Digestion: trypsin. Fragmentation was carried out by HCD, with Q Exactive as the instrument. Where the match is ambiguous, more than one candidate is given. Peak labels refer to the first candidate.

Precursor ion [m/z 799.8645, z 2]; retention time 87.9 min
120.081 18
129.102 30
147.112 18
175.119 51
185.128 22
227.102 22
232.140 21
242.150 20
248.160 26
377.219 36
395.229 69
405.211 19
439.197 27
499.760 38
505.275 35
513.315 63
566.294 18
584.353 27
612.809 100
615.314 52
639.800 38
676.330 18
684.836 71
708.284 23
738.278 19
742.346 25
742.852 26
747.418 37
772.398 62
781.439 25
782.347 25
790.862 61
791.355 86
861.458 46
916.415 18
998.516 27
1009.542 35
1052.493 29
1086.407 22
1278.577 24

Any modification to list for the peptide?
Negative.

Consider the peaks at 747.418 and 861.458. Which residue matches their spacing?
Subtraction gives 114.040, which matches the residue mass of asparagine (N) (114.043).

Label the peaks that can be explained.
- y1, 175.119
- y2, 232.140
- y5, 513.315
- y6, 584.353
- y7, 747.418
- y8, 861.458
- y9, 998.516
- y9^2+, 499.760
- y11^2+, 612.809
- y13^2+, 684.836
- y14^2+, 742.346
- b7, 738.278
- b10, 1086.407
- y13-17^2+, 676.330
- p-18^2+, 790.862
- p-17^2+, 791.355
- int(AI), 185.128
- int(PE), 227.102
- int(AIG), 242.150
- y14^2+ isotope, 742.852

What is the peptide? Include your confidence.
DDGSPEHNYAPAIGR
How sure: 0.99

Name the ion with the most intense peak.
You are looking at y11^2+ at m/z 612.809, which corresponds to the last 11 residues (PEHNYAPAIGR), charge 2+.

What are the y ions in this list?
y1, y2, y5, y6, y7, y8, y9, y11, y13 and y14.

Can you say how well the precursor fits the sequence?
From the calculated m/z, 799.8633, an error of +1.5 ppm follows.

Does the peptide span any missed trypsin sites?
None present.